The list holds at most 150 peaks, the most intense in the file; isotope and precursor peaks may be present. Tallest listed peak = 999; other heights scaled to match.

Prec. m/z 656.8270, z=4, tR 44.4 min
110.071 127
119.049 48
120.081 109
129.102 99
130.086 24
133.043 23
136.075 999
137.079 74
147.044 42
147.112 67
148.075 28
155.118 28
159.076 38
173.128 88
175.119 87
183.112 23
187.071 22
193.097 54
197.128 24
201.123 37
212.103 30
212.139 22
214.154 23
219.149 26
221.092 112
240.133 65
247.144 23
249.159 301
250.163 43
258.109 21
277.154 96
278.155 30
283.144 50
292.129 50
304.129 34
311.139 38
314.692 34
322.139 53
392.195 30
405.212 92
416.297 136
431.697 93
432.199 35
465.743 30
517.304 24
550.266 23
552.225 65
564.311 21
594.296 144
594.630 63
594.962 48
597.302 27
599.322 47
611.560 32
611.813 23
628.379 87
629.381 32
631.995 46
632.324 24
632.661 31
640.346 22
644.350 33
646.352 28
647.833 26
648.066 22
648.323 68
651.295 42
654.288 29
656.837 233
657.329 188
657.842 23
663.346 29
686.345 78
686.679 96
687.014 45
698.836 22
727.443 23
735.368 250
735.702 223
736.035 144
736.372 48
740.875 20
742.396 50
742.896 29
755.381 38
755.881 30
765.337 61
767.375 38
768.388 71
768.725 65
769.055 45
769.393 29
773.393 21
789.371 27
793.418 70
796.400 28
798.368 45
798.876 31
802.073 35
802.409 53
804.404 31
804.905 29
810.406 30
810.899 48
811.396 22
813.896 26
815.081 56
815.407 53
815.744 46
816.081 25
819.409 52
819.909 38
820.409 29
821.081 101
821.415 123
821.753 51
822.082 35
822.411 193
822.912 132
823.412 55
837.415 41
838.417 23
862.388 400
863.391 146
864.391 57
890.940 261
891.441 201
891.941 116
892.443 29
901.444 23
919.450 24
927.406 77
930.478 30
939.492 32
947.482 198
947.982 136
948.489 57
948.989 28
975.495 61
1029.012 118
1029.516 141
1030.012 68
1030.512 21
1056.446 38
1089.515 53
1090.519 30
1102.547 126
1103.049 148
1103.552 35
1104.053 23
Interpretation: YGTVFYLHC(cam)NLERDEVPDKLR, 0.99
Theoretical neutral mass: 2623.2853 Da | Error: -2.4 ppm | Bond coverage: 14 of 20 | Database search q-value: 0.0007 | Source protein: Cupin type-1 domain-containing protein (HID58_054720, A0ABQ8AIH1) | Organism: Brassica napus | Precursor neutral mass: 2623.279 Da | Residues the ladder does not order: N10-E12, R13-E15, P17-D18, K19-L20
Annotated peaks:
175.12,y1
416.30,y3
628.38,y5
314.69,y5++
727.44,y6
564.31,y9++
742.40,y12++
822.41,y13++
890.94,y14++
594.30,y14+++
947.48,y15++
632.00,y15+++
1029.01,y16++
686.35,y16+++
1102.55,y17++
735.37,y17+++
768.39,y18+++
802.07,y19+++
821.08,y20+++
221.09,b2
322.14,b3
813.90,y13-NH3++
304.13,b3-H2O
550.27,b5-H2O
193.10,a2
159.08,int GT
173.13,int TV-CO
183.11,int TV-H2O
197.13,int VP
201.12,int TV
219.15,int VF-CO
247.14,int VF
249.16,int YL-CO
277.15,int YL
283.14,int FY-CO
311.14,int FY
405.21,int GTVF
110.07,imm H
120.08,imm F
133.04,imm C(cam)
136.08,imm Y
137.08,imm Y iso1
250.16,int YL-CO iso1
278.16,int YL iso1
594.63,y14+++ iso1
594.96,y14+++ iso2
629.38,y5 iso1
632.32,y15+++ iso1
632.66,y15+++ iso2
686.68,y16+++ iso1
687.01,y16+++ iso2
735.70,y17+++ iso1
736.04,y17+++ iso2
736.37,y17+++ iso3
742.90,y12++ iso1
768.73,y18+++ iso1
769.06,y18+++ iso2
769.39,y18+++ iso3
802.41,y19+++ iso1
821.42,y20+++ iso1
821.75,y20+++ iso2
822.08,y20+++ iso3
822.91,y13++ iso1
823.41,y13++ iso2
891.44,y14++ iso1
891.94,y14++ iso2
892.44,y14++ iso3
947.98,y15++ iso1
948.49,y15++ iso2
948.99,y15++ iso3
1029.52,y16++ iso1
1030.01,y16++ iso2
1030.51,y16++ iso3
1103.05,y17++ iso1
1103.55,y17++ iso2
1104.05,y17++ iso3

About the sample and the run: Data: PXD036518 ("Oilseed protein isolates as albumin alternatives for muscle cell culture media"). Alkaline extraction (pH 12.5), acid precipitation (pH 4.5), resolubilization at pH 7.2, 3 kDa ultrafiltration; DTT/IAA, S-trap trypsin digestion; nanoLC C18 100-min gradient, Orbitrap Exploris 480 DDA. Sample conditions: organism: Brassica napus; material: rapeseed protein isolate; extract: alkaline extraction, acid precipitation, soluble at pH 7.2, ultrafiltration 3 kDa. Enzymatic digestion was performed using trypsin. Instrument: Orbitrap Exploris 480 (fragmentation by HCD).